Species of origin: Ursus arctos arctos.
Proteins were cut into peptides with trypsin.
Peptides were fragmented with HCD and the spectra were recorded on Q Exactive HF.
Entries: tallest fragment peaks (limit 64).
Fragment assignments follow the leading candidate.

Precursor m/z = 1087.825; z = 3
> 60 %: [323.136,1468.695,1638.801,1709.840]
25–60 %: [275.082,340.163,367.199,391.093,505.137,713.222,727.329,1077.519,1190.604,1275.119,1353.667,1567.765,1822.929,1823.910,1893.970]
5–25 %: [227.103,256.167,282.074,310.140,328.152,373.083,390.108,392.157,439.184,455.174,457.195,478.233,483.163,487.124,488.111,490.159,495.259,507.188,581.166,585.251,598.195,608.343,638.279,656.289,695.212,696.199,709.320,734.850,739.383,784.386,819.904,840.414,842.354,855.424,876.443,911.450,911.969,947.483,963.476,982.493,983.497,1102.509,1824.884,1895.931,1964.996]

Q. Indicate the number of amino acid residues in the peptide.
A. 29 amino acid residues.

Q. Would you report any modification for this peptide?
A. Yes, specifically cyclisation to pyroglutamate on the N-terminus and carbamidomethylation on C4.

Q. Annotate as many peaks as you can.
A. 367.199 (y3 +GYK); 495.259 (y4 +Q); 608.343 (y5 +L); 739.383 (y6 +M); 876.443 (y7 +H); 963.476 (y8 +S); 1077.519 (y9 +N); 1190.604 (y10 +I); 1353.667 (y11 +Y); 1468.695 (y12 +D); 734.850 (y12++); 1567.765 (y13 +V); 784.386 (y13++); 1638.801 (y14 +A); 819.904 (y14++); 1709.840 (y15 +A); 855.424 (y15++); 1822.929 (y16 +L); 911.969 (y16++); 1893.970 (y17 +A); 947.483 (y17++); 1964.996 (y18 +A); 1275.119 (y23++); 323.136 (b3 +[-17.0265]-QPN); 483.163 (b4 +C[+57.0215]); 598.195 (b5 +D); 713.222 (b6 +D); 478.233 (y4-NH3); 581.166 (b5-NH3); 695.212 (b6-H2O); 696.199 (b6-NH3); 455.174 (a4); 227.103 (PE internal); 256.167 (AAL internal); 275.082 (NC[+57.0215] internal); 310.140 (PET-H2O internal); 328.152 (PET internal); 390.108 (NC[+57.0215]D internal); 391.093 (C[+57.0215]DD internal); 457.195 (PETE internal); 505.137 (NC[+57.0215]DD internal); 585.251 (PETEQ internal); 656.289 (PETEQA internal)

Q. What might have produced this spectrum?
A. [-17.0265]-QPNC[+57.0215]DDPETEQAALAAVDYINSHMLQGYK (confidence 0.99)

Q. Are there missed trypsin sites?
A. There are none.

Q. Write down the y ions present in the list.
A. y3, y4, y5, y6, y7, y8, y9, y10, y11, y12, y13, y14, y15, y16, y17, y18 and y23.

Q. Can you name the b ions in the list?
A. b3, b4, b5 and b6.

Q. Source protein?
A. Alpha-2-HS-glycoprotein (AHSG, A0A384D8Z2, Ursus maritimus), residues 29 to 57.